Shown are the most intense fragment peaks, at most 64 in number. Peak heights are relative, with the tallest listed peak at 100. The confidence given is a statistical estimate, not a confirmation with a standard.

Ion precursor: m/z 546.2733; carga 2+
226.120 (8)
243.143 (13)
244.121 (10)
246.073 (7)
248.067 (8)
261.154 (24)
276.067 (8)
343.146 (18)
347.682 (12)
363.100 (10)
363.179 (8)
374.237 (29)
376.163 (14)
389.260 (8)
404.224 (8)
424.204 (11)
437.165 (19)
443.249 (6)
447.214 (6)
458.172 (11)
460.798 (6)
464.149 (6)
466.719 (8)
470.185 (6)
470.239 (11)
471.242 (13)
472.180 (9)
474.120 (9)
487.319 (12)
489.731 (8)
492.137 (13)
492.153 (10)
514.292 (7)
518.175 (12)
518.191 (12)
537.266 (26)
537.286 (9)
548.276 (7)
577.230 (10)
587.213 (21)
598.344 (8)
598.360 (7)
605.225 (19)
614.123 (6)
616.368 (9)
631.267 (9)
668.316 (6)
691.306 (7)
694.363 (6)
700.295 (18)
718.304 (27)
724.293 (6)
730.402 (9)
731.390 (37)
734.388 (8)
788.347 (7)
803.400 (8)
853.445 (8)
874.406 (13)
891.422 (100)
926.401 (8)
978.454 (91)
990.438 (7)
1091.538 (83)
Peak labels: y2 +NK = 261.154, y3 +L = 374.237, y4 +L = 487.319, y5 +E = 616.368, y6 +D = 731.390, y7 +C[Carbamidomethyl] = 891.422, y8 +S = 978.454, y8^2+ = 489.731, b5 = 605.225, b6 +L = 718.304, y2-18 = 243.143, y5-18 = 598.360, b3-18 = 343.146, b4-18 = 458.172, b5-18 = 587.213, b6-18 = 700.295, a5 = 577.230, parent-18^2+ = 537.266, parent = 1091.538, int SC[Carbamidomethyl] = 248.067, int DELL = 471.242, int SC[Carbamidomethyl]DE = 492.137, int C[Carbamidomethyl]DEL = 518.191
Rank 1: LSC[Carbamidomethyl]DELLNK
Confidence in the match: confident
Protein: Serine/threonine-protein kinase VPS15 (VPS15, P22219); Species: Saccharomyces cerevisiae

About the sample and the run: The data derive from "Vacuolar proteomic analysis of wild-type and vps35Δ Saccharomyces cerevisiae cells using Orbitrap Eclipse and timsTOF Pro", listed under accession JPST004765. The sample material stems from Saccharomyces cerevisiae. Sample details: strain: BY4741; material: isolated vacuoles; genotype: wild type; time: stationary phase. The proteins were cleaved with trypsin.